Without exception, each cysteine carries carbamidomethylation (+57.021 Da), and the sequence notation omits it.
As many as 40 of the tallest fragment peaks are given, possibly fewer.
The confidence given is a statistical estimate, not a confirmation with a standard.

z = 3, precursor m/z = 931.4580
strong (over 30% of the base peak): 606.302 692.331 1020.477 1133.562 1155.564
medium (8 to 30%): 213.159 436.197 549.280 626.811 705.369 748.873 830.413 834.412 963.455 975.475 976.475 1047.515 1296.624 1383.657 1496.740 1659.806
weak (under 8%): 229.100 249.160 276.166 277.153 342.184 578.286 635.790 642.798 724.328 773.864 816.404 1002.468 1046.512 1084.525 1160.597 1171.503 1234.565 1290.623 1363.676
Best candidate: IVIGEGERDDAPMLYIGEEVGICTR (confident)
PTMs: only the fixed ones | Chemical formula: C119H194N32O41S2 | Precursor error: +0.0 ppm | Matched intensity: 86% | Backbone bonds with an ion: 15 of 24 | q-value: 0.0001 | Organism: Synechocystis sp. | Order taken from the database: I1-V2, I3-D10, T24-R25
Fragment ions: 1020.477 is y9, 606.302 is y5, 1155.564 is b11, 692.331 is b13^2, 1133.562 is y10, 705.369 is y6, 436.197 is y3, 1496.740 is b14, 1296.624 is y11, 748.873 is b14^2, 963.455 is y8, 834.412 is y7, 626.811 is b12^2, 1383.657 is b13, 1659.806 is b15, 549.280 is y4, 830.413 is b15^2, 213.159 is b2, 1084.525 is b10, 249.160 is internal LY-CO, 342.184 is internal PML, 229.100 is internal PM, 578.286 is b11^2, 1002.468 is y9-H2O, 276.166 is y2, 277.153 is internal LY, 816.404 is y7-H2O

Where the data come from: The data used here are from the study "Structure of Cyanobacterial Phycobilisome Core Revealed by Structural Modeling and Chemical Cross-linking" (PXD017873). Sample species: Synechocystis sp. PCC 6803 substr. GT-S. The study aims to model the structure of the cyanobacterial phycobilisome core and its coupling to the photosystems. Isolated phycobilisome core preparations were cross-linked with an isotope-coded cross-linker, and the cross-links were identified by mass spectrometry. The cross-link restraints were combined with homology modeling. Conditions of this sample: treatment: BS3 chemical cross-linking. The peptides come from proteins digested with trypsin. The mass spectrometer was Q Exactive HF.